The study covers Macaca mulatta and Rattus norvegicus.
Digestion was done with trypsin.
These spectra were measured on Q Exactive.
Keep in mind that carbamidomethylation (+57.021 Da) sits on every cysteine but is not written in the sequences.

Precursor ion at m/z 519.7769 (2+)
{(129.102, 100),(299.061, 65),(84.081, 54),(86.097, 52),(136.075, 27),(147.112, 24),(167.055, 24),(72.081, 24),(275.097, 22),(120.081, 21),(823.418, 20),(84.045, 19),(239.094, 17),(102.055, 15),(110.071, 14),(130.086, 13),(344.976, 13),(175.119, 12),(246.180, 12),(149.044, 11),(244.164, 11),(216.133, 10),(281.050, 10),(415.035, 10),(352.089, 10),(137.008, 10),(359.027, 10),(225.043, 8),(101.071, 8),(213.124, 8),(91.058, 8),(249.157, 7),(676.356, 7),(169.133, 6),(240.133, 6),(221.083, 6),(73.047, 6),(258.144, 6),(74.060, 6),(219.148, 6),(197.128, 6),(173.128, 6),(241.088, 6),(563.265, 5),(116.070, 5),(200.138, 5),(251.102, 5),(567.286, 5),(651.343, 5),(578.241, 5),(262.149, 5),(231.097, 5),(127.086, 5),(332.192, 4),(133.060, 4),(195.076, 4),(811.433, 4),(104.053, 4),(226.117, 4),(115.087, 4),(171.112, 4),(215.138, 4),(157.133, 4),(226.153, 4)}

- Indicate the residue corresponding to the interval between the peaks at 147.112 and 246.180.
  Observed 99.068, residue mass 99.068, matched to valine (V).

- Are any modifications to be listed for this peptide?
  Negative.

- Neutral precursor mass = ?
  In daltons, 1037.539, from (m/z − 1.00728) × 2.

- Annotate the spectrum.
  {"y1 +K": 147.11, "y2 +V": 246.18, "y5 +DSD": 563.27, "y7 +FL": 823.42, "b2 +SK": 216.13, "y1-H2O": 129.10, "y1-NH3": 130.09, "imm. V": 72.08, "imm. K-NH3": 84.08, "imm. L/I": 86.10, "imm. F": 120.08}

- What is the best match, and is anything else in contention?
  SKFLDSDVK [98%]